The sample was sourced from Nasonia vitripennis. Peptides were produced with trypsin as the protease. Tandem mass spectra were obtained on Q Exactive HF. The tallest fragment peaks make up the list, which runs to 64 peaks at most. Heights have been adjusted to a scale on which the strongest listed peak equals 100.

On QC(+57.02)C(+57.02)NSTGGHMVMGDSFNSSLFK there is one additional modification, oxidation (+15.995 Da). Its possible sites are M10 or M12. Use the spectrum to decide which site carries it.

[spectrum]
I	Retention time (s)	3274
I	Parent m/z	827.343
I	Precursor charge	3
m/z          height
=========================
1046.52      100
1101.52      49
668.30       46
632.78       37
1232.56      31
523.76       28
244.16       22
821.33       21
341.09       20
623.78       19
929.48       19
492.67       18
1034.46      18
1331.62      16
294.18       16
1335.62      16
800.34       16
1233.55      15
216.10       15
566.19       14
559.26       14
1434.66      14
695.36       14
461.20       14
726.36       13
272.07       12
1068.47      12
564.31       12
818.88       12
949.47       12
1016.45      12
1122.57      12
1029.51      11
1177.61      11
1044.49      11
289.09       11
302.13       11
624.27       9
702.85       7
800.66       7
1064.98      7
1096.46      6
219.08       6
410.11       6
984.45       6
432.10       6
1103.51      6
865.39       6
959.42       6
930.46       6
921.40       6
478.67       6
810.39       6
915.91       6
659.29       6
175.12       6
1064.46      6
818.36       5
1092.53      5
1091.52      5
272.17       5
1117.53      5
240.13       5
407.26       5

QC(+57.02)C(+57.02)NSTGGHM(+15.99)VMGDSFNSSLFK, modified at M10. Take y11 at 1232.56 and y12 at 1331.62: this evidence fits M10 and not M12.

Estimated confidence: almost certain
Peak identities:
1101.52 y10
1232.56 y11
821.33 parent-H2O 3+
929.48 y8
492.67 b9-H2O 2+
1331.62 y12
294.18 y2
216.10 internal TGG
566.19 b10-H2O 2+
695.36 y6
272.07 b2-NH3
564.31 y5-NH3
1016.45 y19 2+
1044.49 y9
289.09 b2
1096.46 y20 2+
984.45 y19-CH4SO 2+
432.10 b3-NH3
865.39 y16 2+
959.42 y18 2+
915.91 y17 2+
1064.46 y20-CH4SO 2+
407.26 y3